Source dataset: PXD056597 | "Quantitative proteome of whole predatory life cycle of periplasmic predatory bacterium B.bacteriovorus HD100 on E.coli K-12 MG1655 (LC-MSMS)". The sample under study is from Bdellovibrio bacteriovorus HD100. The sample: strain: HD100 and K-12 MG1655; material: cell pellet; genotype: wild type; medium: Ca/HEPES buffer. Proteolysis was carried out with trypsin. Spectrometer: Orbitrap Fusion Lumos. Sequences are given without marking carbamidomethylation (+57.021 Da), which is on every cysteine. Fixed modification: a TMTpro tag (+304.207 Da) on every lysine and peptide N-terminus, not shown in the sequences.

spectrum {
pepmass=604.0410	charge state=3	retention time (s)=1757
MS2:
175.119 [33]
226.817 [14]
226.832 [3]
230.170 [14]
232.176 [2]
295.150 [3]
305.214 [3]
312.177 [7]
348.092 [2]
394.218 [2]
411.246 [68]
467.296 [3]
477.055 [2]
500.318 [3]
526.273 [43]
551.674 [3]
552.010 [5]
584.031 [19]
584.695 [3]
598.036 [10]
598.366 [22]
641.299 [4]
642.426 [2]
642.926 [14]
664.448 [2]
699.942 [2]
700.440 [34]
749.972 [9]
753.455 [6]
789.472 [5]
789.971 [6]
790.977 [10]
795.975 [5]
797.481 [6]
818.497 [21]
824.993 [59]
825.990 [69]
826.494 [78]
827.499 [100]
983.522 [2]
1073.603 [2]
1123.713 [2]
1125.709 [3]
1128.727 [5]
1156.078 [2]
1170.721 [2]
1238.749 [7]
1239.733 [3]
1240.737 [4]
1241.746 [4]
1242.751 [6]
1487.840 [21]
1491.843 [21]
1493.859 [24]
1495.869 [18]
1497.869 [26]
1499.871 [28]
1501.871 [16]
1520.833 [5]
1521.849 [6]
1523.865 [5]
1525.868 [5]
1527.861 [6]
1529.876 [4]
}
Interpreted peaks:
mz,ion
175.119,y1
312.177,y2
411.246,y3
526.273,y4
641.299,y5
1073.603,y6
642.926,b3^2
700.440,b4^2
749.972,b5^2
818.497,b6^2
295.150,y2-NH3
394.218,y3-NH3
598.036,precursor-H2O^3
598.366,precursor-NH3^3
305.214,intact tag
Suggested sequence: KKDDVHR (99%)
Mods: only the fixed ones
Elemental formula: C61[13C]21H139N17[15N]6O21
Monoisotopic mass: 1809.1043 Da
Error: -1.7 ppm
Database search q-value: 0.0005
Neutral mass: 1809.101 Da